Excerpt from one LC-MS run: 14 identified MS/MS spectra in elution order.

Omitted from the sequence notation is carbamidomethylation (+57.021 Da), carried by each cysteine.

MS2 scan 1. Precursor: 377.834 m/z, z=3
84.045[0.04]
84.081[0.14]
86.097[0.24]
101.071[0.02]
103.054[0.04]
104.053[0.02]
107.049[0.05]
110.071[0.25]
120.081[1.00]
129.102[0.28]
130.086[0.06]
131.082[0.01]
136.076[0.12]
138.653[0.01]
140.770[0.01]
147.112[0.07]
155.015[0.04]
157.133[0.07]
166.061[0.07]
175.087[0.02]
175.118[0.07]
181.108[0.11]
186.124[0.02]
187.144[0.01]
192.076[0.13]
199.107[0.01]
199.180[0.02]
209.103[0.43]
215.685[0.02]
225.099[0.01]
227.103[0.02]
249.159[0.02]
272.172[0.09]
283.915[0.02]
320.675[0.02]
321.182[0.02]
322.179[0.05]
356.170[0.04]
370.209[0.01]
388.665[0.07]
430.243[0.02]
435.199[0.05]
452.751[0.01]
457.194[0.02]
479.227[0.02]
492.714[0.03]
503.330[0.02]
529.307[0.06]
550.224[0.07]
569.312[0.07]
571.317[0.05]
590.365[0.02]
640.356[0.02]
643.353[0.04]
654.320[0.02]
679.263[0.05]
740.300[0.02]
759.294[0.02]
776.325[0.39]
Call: FAHPEDCQK
Conf.: 0.99
Molecular formula: C48H70N14O16S; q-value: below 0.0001; Residues the ladder does not order: C7-Q8
Annotation: 147.112 y1+ +K, 435.199 y3+ +CQ, 550.224 y4+ +D, 679.263 y5+ +E, 776.325 y6+ +P, 388.665 y6++, 457.194 y7++ +H, 492.714 y8++ +A, 356.170 b3+ +FAH, 129.102 y1-H2O+, 130.086 y1-NH3+, 759.294 y6-NH3+, 181.108 internal-AH-CO, 199.107 internal-PE-CO, 209.103 internal-AH, 227.103 internal-PE, 84.045 imm E-H2O, 84.081 imm K-NH3, 101.071 imm Q, 110.071 imm H, 120.081 imm F

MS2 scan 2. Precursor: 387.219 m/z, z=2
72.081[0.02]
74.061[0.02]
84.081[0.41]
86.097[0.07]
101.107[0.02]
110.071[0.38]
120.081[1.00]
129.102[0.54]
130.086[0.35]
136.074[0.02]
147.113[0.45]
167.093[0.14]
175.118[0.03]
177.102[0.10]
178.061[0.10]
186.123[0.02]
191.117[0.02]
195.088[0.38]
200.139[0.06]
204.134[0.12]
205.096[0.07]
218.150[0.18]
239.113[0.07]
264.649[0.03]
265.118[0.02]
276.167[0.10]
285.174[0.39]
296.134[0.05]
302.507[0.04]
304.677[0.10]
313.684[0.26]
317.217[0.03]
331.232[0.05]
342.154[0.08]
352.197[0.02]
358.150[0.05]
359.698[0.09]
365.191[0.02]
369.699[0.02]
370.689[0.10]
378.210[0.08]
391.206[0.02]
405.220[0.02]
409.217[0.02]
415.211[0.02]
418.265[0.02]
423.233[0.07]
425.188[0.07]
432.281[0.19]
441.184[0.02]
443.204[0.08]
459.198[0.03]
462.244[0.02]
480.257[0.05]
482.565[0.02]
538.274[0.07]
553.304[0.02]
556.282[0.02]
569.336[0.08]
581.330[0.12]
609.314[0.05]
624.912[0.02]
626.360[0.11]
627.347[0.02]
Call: FGHTIAK
Conf.: 0.99
Molecular formula: C36H56N10O9; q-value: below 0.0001; Residues the ladder does not order: none
Annotation: 147.113 y1+ +K, 218.150 y2+ +A, 331.232 y3+ +I, 432.281 y4+ +T, 569.336 y5+ +H, 285.174 y5++, 626.360 y6+ +G, 313.684 y6++, 205.096 b2+ +FG, 342.154 b3+ +H, 443.204 b4+ +T, 556.282 b5+ +I, 129.102 y1-H2O+, 130.086 y1-NH3+, 200.139 y2-H2O+, 276.167 y5-H2O++, 304.677 y6-H2O++, 425.188 b4-H2O+, 538.274 b5-H2O+, 609.314 b6-H2O+, 177.102 a2+, 415.211 a4+, 378.210 precursor-H2O++, 239.113 internal-HT, 296.134 internal-GHT, 352.197 internal-HTI, 409.217 internal-GHTI, 423.233 internal-HTIA, 74.061 imm T, 84.081 imm K-NH3, 86.097 imm L/I, 101.107 imm K, 110.071 imm H, 120.081 imm F
Probably mixed in: GHYTIGK, charge 2, m/z 388.21; its peaks: 195.088 b2+, 204.134 y2+, 317.217 y3+, 358.150 b3+, 418.265 y4+, 459.198 b4+, 581.330 y5+

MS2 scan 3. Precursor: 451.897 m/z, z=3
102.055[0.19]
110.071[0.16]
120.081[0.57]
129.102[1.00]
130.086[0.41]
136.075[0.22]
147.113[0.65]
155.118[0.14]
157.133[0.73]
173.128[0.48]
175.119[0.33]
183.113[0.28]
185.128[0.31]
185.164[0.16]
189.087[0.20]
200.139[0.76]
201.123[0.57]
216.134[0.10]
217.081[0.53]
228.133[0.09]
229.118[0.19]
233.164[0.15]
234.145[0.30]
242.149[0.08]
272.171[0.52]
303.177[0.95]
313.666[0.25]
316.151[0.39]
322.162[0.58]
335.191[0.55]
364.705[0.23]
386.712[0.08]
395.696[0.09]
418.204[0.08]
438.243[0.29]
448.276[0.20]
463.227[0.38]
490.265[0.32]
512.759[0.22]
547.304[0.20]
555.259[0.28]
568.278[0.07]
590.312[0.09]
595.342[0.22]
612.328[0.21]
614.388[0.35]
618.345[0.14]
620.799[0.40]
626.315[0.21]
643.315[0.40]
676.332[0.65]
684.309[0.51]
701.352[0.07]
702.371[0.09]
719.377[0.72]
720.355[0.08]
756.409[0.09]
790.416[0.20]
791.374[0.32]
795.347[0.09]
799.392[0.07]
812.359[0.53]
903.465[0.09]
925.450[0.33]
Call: LSEVLQEHDQR
Conf.: 0.99
Molecular formula: C56H92N18O21; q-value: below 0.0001; Residues the ladder does not order: none
Annotation: 175.119 y1+ +R, 303.177 y2+ +Q, 418.204 y3+ +D, 555.259 y4+ +H, 684.309 y5+ +E, 812.359 y6+ +Q, 925.450 y7+ +L, 463.227 y7++, 512.759 y8++ +V, 620.799 y10++ +SE, 201.123 b2+ +LS, 568.278 y9-H2O++, 183.113 b2-H2O+, 173.128 a2+, 316.151 internal-SEV, 102.055 imm E, 110.071 imm H
Probably mixed in: GGKREDIFITSK, charge 3, m/z 450.92; its peaks: 147.113 y1+, 234.145 y2+, 335.191 y3+, 448.276 y4+, 595.342 y5+, 643.315 b6+, 903.465 b8+

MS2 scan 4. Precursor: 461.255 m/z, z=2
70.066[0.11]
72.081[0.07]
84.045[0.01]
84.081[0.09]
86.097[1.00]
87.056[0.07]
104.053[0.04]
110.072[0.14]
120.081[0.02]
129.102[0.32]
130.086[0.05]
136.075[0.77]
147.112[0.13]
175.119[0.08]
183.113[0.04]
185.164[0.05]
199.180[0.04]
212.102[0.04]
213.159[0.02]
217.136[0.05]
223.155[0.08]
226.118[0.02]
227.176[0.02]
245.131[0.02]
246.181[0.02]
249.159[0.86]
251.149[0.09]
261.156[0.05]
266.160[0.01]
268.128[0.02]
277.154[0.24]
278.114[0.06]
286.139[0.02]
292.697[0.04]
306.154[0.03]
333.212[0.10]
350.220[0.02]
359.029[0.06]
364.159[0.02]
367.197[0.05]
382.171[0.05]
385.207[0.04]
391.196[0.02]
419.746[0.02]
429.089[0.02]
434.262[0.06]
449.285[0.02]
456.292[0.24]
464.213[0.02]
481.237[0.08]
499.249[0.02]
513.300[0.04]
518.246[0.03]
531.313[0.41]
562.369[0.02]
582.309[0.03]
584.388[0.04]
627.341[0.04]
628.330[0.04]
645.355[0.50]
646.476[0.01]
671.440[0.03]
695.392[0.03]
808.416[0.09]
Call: LYNPTSVK
Conf.: 0.99
Molecular formula: C42H68N10O13; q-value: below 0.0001; Residues the ladder does not order: none
Annotation: 147.112 y1+ +K, 246.181 y2+ +V, 333.212 y3+ +S, 434.262 y4+ +T, 531.313 y5+ +P, 266.160 y5++, 645.355 y6+ +N, 808.416 y7+ +Y, 277.154 b2+ +LY, 391.196 b3+ +N, 129.102 y1-H2O+, 130.086 y1-NH3+, 513.300 y5-H2O+, 627.341 y6-H2O+, 628.330 y6-NH3+, 249.159 a2+, 212.102 internal-NP, 268.128 internal-PTS-H2O, 278.114 internal-YN, 286.139 internal-PTS, 385.207 internal-PTSV, 70.066 imm P, 72.081 imm V, 84.081 imm K-NH3, 86.097 imm L/I, 87.056 imm N, 136.075 imm Y
Probably mixed in: HLVVLVNK, charge 2, m/z 461.30; its peaks: 251.149 b2+, 261.156 y2+, 350.220 b3+, 449.285 b4+, 562.369 b5+, 671.440 y6+

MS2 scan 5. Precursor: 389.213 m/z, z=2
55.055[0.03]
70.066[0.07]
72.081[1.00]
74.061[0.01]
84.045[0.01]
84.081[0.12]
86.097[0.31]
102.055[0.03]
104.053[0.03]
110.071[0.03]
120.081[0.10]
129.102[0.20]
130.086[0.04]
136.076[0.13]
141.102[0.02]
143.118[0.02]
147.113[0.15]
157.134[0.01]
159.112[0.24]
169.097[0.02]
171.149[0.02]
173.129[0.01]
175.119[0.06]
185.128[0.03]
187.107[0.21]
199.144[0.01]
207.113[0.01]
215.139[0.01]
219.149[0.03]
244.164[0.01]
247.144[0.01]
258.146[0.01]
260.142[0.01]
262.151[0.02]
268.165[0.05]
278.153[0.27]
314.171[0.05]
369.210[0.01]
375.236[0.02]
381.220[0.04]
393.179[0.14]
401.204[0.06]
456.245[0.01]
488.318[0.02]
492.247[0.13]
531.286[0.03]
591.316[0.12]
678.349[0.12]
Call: VSVVDMK
Conf.: 0.99
Molecular formula: C33H60N8O11S; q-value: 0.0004; Residues the ladder does not order: none
Annotation: 147.113 y1+ +K, 278.153 y2+ +M, 393.179 y3+ +D, 492.247 y4+ +V, 591.316 y5+ +V, 678.349 y6+ +S, 187.107 b2+ +VS, 129.102 y1-H2O+, 130.086 y1-NH3+, 260.142 y2-H2O+, 169.097 b2-H2O+, 268.165 b3-H2O+, 159.112 a2+, 171.149 internal-VV-CO, 199.144 internal-VV, 314.171 internal-VVD, 401.204 internal-SVVD, 72.081 imm V, 84.081 imm K-NH3, 104.053 imm M

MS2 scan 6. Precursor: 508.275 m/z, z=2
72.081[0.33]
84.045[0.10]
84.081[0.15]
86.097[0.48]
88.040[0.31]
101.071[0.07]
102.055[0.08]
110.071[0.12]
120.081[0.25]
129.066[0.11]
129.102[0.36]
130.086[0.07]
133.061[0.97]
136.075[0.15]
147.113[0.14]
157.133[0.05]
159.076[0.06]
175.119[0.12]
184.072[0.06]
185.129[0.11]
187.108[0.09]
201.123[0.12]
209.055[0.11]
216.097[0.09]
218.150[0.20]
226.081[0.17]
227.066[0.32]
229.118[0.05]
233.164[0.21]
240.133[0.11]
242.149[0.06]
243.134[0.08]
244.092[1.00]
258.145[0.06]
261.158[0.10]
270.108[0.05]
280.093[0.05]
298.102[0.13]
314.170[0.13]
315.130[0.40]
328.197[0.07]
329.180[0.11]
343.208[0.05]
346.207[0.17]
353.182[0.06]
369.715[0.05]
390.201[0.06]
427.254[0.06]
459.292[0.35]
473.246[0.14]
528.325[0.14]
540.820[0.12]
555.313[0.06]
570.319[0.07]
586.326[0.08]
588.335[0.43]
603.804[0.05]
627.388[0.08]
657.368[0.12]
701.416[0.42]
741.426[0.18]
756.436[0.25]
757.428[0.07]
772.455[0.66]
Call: DQALELQAK
Conf.: 0.99
Molecular formula: C43H74N12O16; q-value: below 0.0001; Residues the ladder does not order: D1-Q2
Annotation: 147.113 y1+ +K, 218.150 y2+ +A, 346.207 y3+ +Q, 459.292 y4+ +L, 588.335 y5+ +E, 701.416 y6+ +L, 772.455 y7+ +A, 244.092 b2+ +DQ, 315.130 b3+ +A, 129.102 y1-H2O+, 130.086 y1-NH3+, 201.123 y2-NH3+, 328.197 y3-H2O+, 329.180 y3-NH3+, 570.319 y5-H2O+, 226.081 b2-H2O+, 227.066 b2-NH3+, 298.102 b3-NH3+, 88.040 a1+, 216.097 a2+, 157.133 internal-AL-CO, 185.129 internal-AL, 242.149 internal-LQ, 243.134 internal-LE, 314.170 internal-ALE, 427.254 internal-ALEL, 84.045 imm E-H2O, 84.081 imm K-NH3, 86.097 imm L/I, 101.071 imm Q, 102.055 imm E
Probably mixed in: GTVVAIGPGSR, charge 2, m/z 507.29; its peaks: 159.076 b2+, 175.119 y1+, 258.145 b3+, 473.246 y5+, 586.326 y6+, 657.368 y7+, 756.436 y8+

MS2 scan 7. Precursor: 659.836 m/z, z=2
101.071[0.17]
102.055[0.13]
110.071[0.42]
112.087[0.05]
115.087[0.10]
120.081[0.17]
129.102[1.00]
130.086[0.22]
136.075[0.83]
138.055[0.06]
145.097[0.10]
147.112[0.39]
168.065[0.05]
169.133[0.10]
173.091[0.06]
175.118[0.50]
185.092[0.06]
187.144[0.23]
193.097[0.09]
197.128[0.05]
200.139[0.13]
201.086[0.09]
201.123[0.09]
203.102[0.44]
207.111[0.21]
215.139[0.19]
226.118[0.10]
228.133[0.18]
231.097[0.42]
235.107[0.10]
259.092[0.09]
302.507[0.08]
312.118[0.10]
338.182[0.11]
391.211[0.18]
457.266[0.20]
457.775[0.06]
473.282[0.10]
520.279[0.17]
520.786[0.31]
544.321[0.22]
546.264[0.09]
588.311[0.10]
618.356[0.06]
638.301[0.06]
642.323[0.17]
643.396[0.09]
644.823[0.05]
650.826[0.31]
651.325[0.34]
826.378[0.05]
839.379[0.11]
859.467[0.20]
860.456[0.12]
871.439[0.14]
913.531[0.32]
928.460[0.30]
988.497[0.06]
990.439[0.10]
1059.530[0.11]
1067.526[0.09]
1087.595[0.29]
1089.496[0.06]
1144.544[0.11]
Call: SFRGPWGPTASR
Conf.: 0.90
Molecular formula: C59H87N19O16; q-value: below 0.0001; Residues the ladder does not order: S1-F2, P5-W6, G7-S11
Annotation: 175.118 y1+ +R, 588.311 y6+, 871.439 y8+ +PW, 928.460 y9+ +G, 235.107 b2+ +SF, 391.211 b3+ +R, 1144.544 b11+, 1067.526 y10-NH3+, 207.111 a2+, 650.826 precursor-H2O++, 651.325 precursor-NH3++, 112.087 imm R-NH3, 120.081 imm F

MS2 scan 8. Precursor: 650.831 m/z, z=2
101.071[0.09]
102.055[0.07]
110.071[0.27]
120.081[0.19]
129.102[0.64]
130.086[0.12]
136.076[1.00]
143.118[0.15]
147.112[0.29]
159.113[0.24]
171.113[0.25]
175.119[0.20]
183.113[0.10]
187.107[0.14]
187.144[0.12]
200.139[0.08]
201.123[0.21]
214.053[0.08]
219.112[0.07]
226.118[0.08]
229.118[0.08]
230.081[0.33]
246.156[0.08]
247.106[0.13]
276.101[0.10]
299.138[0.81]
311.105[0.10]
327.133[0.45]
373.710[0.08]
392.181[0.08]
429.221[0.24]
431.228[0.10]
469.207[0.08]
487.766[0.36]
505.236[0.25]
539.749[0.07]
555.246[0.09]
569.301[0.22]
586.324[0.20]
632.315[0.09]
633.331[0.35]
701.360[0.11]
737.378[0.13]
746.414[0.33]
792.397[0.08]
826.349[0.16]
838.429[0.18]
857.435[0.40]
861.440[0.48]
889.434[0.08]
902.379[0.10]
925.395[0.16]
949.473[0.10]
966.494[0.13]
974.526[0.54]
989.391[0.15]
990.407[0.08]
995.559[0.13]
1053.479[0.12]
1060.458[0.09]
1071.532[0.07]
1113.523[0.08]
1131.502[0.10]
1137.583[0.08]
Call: YYLDLKENSR
Conf.: 0.99
Molecular formula: C58H89N15O19; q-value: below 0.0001; Residues the ladder does not order: E7-S9
Annotation: 175.119 y1+ +R, 505.236 y4+ +ENS, 633.331 y5+ +K, 746.414 y6+ +L, 373.710 y6++, 861.440 y7+ +D, 431.228 y7++, 974.526 y8+ +L, 487.766 y8++, 1137.583 y9+ +Y, 569.301 y9++, 327.133 b2+ +YY, 555.246 b4+ +LD, 299.138 a2+, 201.123 internal-LD-CO, 229.118 internal-LD, 392.181 internal-YLD, 102.055 imm E, 136.076 imm Y

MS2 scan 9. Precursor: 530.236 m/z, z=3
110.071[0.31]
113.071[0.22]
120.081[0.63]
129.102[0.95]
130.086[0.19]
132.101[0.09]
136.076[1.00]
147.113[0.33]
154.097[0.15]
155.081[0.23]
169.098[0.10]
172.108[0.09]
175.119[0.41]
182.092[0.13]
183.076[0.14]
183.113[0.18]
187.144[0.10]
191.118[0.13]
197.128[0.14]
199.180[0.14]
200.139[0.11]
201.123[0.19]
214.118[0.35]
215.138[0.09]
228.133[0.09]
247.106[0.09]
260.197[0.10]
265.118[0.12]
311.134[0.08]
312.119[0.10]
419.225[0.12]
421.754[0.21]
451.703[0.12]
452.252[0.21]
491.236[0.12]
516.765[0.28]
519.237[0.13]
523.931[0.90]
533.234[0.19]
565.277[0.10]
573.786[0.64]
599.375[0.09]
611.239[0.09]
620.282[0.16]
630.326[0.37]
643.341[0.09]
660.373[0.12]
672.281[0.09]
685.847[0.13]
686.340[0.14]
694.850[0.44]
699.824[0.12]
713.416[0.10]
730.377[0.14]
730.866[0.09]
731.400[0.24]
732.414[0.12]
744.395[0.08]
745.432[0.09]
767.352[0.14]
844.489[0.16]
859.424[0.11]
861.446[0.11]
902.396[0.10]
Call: YKSGDHVDYYDNL
Conf.: 0.90
Molecular formula: C71H97N17O25; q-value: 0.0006; Residues the ladder does not order: Y1-D8, Y10-D11
Annotation: 132.101 y1+ +L, 902.396 b8+, 451.703 b8++, 533.234 b9++ +Y, 672.281 b11++ +YD, 228.133 y2-H2O+, 110.071 imm H, 136.076 imm Y

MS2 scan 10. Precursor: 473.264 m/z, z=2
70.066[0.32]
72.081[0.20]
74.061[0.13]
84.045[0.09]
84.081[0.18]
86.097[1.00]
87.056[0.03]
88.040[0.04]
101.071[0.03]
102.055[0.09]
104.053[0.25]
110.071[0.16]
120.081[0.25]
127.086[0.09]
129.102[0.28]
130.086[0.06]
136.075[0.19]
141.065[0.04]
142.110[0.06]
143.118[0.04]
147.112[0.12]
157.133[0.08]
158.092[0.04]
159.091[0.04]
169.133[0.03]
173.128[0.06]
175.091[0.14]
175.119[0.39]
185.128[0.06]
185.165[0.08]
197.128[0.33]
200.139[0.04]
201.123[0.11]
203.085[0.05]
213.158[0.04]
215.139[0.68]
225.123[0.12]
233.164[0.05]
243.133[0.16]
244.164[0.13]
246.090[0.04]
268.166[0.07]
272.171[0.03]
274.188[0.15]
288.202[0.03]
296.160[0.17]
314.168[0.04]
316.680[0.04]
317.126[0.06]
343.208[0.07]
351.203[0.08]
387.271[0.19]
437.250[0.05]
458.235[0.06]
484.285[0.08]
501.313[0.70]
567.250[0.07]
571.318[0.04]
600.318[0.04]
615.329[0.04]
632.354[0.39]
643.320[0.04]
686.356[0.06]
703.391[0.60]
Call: ELAMNLVR
Conf.: 0.99
Molecular formula: C40H72N12O12S; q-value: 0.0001; Residues the ladder does not order: E1-L2
Annotation: 175.119 y1+ +R, 274.188 y2+ +V, 387.271 y3+ +L, 501.313 y4+ +N, 632.354 y5+ +M, 316.680 y5++, 703.391 y6+ +A, 243.133 b2+ +EL, 314.168 b3+ +A, 158.092 y1-NH3+, 484.285 y4-NH3+, 615.329 y5-NH3+, 225.123 b2-H2O+, 296.160 b3-H2O+, 102.055 a1+, 215.139 a2+, 157.133 internal-LA-CO, 175.091 internal-AM-CO, 185.128 internal-LA, 185.165 internal-LV-CO, 203.085 internal-AM, 213.158 internal-LV, 246.090 internal-MN, 317.126 internal-AMN, 72.081 imm V, 84.045 imm E-H2O, 86.097 imm L/I, 87.056 imm N, 104.053 imm M

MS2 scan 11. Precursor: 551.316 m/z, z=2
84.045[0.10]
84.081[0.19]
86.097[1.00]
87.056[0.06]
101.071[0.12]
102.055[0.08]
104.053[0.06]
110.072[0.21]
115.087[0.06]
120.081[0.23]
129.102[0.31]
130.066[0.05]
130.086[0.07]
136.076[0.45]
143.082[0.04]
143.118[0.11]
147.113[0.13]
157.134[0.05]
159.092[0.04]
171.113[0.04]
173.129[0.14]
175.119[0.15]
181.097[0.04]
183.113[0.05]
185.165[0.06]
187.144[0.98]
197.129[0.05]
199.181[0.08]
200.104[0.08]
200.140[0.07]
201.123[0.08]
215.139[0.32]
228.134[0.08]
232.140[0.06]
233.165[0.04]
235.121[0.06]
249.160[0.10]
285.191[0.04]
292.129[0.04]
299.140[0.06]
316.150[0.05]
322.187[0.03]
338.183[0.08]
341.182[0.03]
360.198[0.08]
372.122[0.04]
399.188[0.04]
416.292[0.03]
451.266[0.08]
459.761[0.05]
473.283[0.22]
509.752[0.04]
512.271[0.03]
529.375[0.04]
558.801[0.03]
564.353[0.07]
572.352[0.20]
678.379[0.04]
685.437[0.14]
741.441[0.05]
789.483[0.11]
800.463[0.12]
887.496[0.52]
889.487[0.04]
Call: TLSDLVIQGR
Conf.: 0.99
Molecular formula: C47H84N14O16; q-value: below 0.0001; Residues the ladder does not order: T1-L2
Annotation: 175.119 y1+ +R, 232.140 y2+ +G, 360.198 y3+ +Q, 473.283 y4+ +I, 572.352 y5+ +V, 685.437 y6+ +L, 800.463 y7+ +D, 887.496 y8+ +S, 215.139 b2+ +TL, 197.129 b2-H2O+, 399.188 b4-H2O+, 512.271 b5-H2O+, 187.144 a2+, 173.129 internal-LS-CO, 183.113 internal-LS-H2O, 201.123 internal-LS, 316.150 internal-LSD, 84.045 imm Q-NH3, 86.097 imm L/I, 101.071 imm Q

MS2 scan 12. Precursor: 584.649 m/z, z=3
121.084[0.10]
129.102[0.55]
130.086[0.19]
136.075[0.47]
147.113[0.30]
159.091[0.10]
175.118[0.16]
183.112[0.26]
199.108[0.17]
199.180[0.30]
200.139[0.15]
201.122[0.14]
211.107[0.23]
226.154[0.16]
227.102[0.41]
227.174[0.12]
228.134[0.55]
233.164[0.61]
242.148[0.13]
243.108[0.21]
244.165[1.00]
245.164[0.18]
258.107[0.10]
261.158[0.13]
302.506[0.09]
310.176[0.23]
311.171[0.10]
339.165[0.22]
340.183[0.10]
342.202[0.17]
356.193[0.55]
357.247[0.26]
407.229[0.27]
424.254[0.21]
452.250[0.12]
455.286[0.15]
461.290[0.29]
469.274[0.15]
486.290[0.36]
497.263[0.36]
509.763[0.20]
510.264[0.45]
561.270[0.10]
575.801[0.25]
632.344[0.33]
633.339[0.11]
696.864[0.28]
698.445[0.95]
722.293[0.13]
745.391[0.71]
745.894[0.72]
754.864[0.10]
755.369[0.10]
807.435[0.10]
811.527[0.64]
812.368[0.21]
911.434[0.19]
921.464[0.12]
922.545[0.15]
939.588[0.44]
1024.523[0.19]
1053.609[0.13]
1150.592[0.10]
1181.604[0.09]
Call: LLQEMILVCDAYRK
Conf.: 0.85
Could also be: other (confidence 0.15)
Molecular formula: C77H130N20O22S2; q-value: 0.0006; Residues the ladder does not order: Q3-I6, C9-R13
Annotation: 147.113 y1+ +K, 812.368 y6+, 911.434 y7+ +V, 1024.523 y8+ +L, 227.174 b2+ +LL, 129.102 y1-H2O+, 130.086 y1-NH3+, 754.864 y12-NH3++, 922.545 b8-H2O+, 199.180 a2+, 136.075 imm Y, 755.369 y12-NH3++ iso1
Probably mixed in: LNQLLVELPK, charge 2, m/z 583.86; its peaks: 228.134 b2+, 244.165 y2+, 356.193 b3+, 357.247 y3+, 469.274 b4+, 486.290 y4+, 698.445 y6+, 811.527 y7+, 939.588 y8+

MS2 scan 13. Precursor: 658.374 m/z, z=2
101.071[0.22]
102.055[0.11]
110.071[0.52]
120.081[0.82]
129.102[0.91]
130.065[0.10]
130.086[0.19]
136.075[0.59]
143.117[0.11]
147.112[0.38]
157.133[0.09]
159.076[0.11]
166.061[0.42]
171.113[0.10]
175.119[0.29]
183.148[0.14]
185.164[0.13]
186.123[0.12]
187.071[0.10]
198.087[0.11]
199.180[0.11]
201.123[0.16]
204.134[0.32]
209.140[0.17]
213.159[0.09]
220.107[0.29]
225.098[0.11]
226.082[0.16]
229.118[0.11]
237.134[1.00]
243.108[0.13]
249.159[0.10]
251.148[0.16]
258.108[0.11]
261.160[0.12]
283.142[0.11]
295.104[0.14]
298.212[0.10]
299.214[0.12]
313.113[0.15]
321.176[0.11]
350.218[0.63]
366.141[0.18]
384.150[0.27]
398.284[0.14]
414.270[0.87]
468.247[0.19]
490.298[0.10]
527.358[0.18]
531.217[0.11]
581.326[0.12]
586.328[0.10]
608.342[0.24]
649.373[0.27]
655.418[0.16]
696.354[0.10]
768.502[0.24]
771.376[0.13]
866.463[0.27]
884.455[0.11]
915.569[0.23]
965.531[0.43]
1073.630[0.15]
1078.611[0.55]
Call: QNSAFIQLPIGK
Conf.: 0.99
Molecular formula: C60H98N16O17; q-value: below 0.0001; Residues the ladder does not order: Q1-N2, S3-A4, P9-I10
Annotation: 147.112 y1+ +K, 204.134 y2+ +G, 414.270 y4+ +PI, 527.358 y5+ +L, 655.418 y6+ +Q, 768.502 y7+ +I, 915.569 y8+ +F, 1073.630 y10+ +SA, 243.108 b2+ +QN, 129.102 y1-H2O+, 130.086 y1-NH3+, 186.123 y2-H2O+, 225.098 b2-H2O+, 226.082 b2-NH3+, 313.113 b3-NH3+, 384.150 b4-NH3+, 531.217 b5-NH3+, 771.376 b7-H2O+, 884.455 b8-H2O+, 101.071 a1+, 649.373 precursor-H2O++, 120.081 imm F
Probably mixed in: VHLVGIDIFSSK, charge 2, m/z 657.87; its peaks: 237.134 b2+, 321.176 y3+, 350.218 b3+, 468.247 y4+, 581.326 y5+, 696.354 y6+, 866.463 y8+, 965.531 y9+, 1078.611 y10+

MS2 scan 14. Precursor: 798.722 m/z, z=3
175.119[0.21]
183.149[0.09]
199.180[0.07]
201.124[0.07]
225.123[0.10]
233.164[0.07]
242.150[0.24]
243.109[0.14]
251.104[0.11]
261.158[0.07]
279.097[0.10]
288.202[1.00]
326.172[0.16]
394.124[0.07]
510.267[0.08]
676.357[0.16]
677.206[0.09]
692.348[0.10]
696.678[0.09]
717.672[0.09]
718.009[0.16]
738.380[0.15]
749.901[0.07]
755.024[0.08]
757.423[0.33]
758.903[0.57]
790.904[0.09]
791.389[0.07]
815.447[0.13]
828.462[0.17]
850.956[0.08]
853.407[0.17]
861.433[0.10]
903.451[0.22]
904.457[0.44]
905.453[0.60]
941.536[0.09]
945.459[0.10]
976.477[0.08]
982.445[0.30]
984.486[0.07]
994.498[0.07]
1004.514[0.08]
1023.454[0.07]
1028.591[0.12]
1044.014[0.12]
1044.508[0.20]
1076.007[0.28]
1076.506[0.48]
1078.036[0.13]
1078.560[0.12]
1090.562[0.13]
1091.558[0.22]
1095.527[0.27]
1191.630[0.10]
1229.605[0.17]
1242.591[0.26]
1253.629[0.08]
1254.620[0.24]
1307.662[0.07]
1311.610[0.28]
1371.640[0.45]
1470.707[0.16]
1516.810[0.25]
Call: YDDNGEAIPLDYSLAPEKDIR
Conf.: 0.99
Molecular formula: C105H160N26O38; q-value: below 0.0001; Residues the ladder does not order: Y1-D2, N4-E6, P9-D11, P16-D19
Annotation: 175.119 y1+ +R, 288.202 y2+ +I, 757.423 y6+, 828.462 y7+ +A, 941.536 y8+ +L, 1028.591 y9+ +S, 1191.630 y10+ +Y, 1516.810 y13+ +PLD, 758.903 y13++, 815.447 y14++ +I, 850.956 y15++ +A, 279.097 b2+ +YD, 394.124 b3+ +D, 749.901 y13-H2O++, 677.206 b6-NH3+, 251.104 a2+, 326.172 internal-PLD

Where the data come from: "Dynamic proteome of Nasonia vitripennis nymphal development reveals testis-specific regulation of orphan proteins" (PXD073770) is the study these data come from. Sample: Nasonia vitripennis. Proteins were proteolysed with trypsin. Mass spectrometer: Q Exactive HF.